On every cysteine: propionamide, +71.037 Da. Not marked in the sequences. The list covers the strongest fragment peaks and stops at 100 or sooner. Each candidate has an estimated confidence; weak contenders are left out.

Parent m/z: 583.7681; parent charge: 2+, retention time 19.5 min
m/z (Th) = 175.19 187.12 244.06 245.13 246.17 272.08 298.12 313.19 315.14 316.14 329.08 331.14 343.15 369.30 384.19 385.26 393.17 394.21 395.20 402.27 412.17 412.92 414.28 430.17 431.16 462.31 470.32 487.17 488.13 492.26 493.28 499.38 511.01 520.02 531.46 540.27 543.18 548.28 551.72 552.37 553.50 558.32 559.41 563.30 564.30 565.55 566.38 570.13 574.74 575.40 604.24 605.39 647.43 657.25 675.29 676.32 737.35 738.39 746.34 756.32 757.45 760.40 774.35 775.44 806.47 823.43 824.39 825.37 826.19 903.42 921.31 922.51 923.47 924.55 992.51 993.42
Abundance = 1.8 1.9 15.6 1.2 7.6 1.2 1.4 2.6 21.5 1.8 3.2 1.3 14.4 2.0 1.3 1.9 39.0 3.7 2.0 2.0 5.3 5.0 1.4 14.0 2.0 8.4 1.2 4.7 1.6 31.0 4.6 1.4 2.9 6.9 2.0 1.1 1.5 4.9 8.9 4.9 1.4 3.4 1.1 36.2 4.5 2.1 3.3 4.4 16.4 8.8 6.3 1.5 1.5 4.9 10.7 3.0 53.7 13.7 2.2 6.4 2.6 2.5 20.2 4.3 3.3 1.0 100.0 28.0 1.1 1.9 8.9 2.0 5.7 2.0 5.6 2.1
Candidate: AGDVSCAVM(ox)AR - 99%
PTMs: oxidation on M9 | Chemical formula: C45H79N15O17S2 | Theoretical neutral mass: 1165.5220 Da | Matched intensity: 83%
Fragment annotation: 246.17 (y2); 393.17 (y3); 492.26 (y4); 563.30 (y5); 737.35 (y6); 824.39 (y7); 923.47 (y8); 462.31 (y8²⁺); 548.28 (y10²⁺); 244.06 (b3); 343.15 (b4); 430.17 (b5); 604.24 (b6); 675.29 (b7); 774.35 (b8); 921.31 (b9); 992.51 (b10); 412.17 (b5-H2O); 657.25 (b7-H2O); 756.32 (b8-H2O); 315.14 (a4); 402.27 (a5); 746.34 (a8); 574.74 (prec-H2O²⁺); 394.21 (y3 iso1); 431.16 (b5 iso1); 493.28 (y4 iso1); 564.30 (y5 iso1); 605.39 (b6 iso1); 676.32 (b7 iso1); 738.39 (y6 iso1); 757.45 (b8-H2O iso1); 775.44 (b8 iso1); 825.37 (y7 iso1); 924.55 (y8 iso1); 993.42 (b10 iso1)

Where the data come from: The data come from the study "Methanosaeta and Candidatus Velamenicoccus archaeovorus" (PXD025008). The sample: run type: fraction series; organism: Methanosaeta and Candidatus Velamenicoccus archaeovorus (enrichment culture); material: cells; medium: methanogenic medium with limonene as carbon source; fraction: gel slice 10. Enzymatic digestion was performed using trypsin. Instrument: LTQ Orbitrap Velos; fragmentation: CID. Fragments were measured at unit resolution, so match them within 0.5 m/z.